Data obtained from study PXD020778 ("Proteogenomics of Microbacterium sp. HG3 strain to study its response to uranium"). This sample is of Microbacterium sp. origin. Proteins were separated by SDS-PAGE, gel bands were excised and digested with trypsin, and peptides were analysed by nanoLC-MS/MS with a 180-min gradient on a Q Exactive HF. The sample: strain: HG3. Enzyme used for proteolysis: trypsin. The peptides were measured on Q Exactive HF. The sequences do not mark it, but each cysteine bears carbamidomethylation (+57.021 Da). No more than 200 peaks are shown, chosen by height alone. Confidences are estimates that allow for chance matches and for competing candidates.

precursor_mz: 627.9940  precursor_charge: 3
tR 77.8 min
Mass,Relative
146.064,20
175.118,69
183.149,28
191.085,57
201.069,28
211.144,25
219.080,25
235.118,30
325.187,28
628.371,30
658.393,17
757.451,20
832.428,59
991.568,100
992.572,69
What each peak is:
- 175.118: y1 +R
- 658.393: y6
- 757.451: y7 +V
- 991.568: y9 +PH
- 219.080: b2 +MS
- 201.069: b2-H2O
- 191.085: a2
- 235.118: internal-PH
- 992.572: y9 13C
Plausible peptides:
1. MSVGMQSAVPHVLAALDR: probable, 90%
PTMs: none; Formula: C80H136N24O24S2; Bonds covered: 5 of 17; Measured neutral mass: 1880.960 Da